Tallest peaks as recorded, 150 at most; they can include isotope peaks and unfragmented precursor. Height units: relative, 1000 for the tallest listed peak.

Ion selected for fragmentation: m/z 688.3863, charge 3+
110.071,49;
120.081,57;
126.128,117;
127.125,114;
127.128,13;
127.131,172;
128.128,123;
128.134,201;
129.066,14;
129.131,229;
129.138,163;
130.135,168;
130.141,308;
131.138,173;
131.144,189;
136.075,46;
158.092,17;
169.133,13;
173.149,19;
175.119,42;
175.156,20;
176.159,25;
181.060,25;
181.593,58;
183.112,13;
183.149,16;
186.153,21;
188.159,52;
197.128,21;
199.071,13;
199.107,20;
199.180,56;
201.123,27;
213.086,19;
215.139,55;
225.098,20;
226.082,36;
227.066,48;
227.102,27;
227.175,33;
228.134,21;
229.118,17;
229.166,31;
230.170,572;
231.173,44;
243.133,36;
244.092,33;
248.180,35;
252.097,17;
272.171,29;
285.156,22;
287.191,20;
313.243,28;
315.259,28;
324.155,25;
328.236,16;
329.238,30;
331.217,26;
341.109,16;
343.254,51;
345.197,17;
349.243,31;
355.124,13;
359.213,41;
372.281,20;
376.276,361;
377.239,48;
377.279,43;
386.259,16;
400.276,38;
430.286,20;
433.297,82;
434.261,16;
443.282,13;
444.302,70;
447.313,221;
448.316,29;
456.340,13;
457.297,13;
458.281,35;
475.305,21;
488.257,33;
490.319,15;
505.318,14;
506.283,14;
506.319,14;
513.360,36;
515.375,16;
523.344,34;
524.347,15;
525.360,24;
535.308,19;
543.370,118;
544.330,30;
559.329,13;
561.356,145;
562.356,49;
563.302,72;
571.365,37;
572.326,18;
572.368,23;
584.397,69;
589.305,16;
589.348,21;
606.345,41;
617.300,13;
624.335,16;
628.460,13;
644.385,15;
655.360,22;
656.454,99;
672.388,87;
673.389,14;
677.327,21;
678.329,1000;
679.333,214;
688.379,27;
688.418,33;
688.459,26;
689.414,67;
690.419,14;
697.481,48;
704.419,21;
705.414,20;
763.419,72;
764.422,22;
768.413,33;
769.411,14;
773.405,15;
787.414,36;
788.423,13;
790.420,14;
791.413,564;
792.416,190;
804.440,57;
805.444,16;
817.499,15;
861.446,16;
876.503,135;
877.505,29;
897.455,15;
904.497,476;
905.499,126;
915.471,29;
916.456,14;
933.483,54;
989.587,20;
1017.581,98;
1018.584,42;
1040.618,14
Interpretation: [TMT6plex]-FGEDLLLLEDQNAK[TMT6plex] - 0.99
Modified residues: a TMT 6/10/11-plex tag on the N-terminus and a TMT 6/10/11-plex tag on K14
Precursor error: +0.9 ppm
Backbone bonds with an ion: 12 of 13
Neutral mass: 2062.137 Da
Order not fixed by the main ion series: D10-Q11
Matched peaks:
mz,ion
678.329,b4
230.170,intact tag
791.413,b5
904.497,b6
376.276,y1
130.141,reporter
129.131,reporter
447.313,y2
679.333,b4 isotope
128.134,reporter
792.416,b5 isotope
131.144,reporter
131.138,reporter
127.131,reporter
130.135,reporter
129.138,reporter
561.356,y3
876.503,a6
905.499,b6 isotope
128.128,reporter
126.128,reporter
127.125,reporter
1017.581,b7
672.388,y4-NH3
763.419,a5
563.302,b3
120.081,imm. F
804.440,y5
199.180,int LL-CO
215.139,int LE-CO
933.483,y6
562.356,y3 isotope
377.239,b1
231.173,intact tag isotope
377.279,y1 isotope
1018.584,b7 isotope
243.133,int LE
787.414,y5-NH3
244.092,int DQ
227.175,int LL
349.243,a1
544.330,y3-NH3
448.316,y2 isotope
877.505,a6 isotope
915.471,y6-H2O
201.123,int DL-CO
764.422,a5 isotope
989.587,a7
430.286,y2-NH3
535.308,a3
229.118,int DL
805.444,y5 isotope
434.261,b2
773.405,b5-H2O
916.456,y6-NH3
673.389,y4-NH3 isotope
127.128,reporter
788.423,y5-NH3 isotope

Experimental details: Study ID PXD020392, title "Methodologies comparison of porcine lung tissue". Sample origin: Sus scrofa domesticus. Sample conditions: material: lung tissue; tmt mix: control and hydrogen sulfide inhalation lung samples; fraction: fraction 4. Protease for the digest: trypsin. Mass spectrometer: Orbitrap Fusion Lumos. Fragmentation method: HCD.